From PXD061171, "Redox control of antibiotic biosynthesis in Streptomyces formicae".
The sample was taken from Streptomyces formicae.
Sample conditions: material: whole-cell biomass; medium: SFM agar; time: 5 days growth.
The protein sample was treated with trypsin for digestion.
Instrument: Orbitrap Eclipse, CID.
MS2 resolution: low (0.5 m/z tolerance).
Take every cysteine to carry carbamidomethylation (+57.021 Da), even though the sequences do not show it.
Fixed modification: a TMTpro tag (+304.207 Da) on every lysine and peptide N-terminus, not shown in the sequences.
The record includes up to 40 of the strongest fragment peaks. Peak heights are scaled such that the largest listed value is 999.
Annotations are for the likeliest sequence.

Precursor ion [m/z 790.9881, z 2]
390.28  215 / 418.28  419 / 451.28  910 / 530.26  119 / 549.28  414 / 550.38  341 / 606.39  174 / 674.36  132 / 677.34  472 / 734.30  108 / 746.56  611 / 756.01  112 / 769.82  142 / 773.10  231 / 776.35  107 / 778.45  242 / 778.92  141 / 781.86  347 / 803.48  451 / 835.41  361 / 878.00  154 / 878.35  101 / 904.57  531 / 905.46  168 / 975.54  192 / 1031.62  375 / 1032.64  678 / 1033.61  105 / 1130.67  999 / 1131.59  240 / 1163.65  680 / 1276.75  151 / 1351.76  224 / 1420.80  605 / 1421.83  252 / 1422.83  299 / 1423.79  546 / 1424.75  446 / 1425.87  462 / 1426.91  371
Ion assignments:
mz,ion
451.28,y1 +K
550.38,y2 +V
746.56,y4 +PV
803.48,y5 +G
904.57,y6 +T
975.54,y7 +A
1032.64,y8 +G
1163.65,y9 +M
418.28,b1 +L
549.28,b2 +M
606.39,b3 +G
677.34,b4 +A
778.45,b5 +T
835.41,b6 +G
1031.62,b8 +PV
1130.67,b9 +V
390.28,a1
781.86,parent-H2O²⁺
905.46,y6+i
1033.61,y8+i
1131.59,b9+i
Shortlist:
#1 LMGATGPVVK [99%]
Precursor mass error: -0.0 ppm
Backbone bonds with an ion: 8 of 9
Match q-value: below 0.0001
From protein: Alanine--tRNA ligase (alaS, A0A291Q3J4)
Neutral mass: 1579.962 Da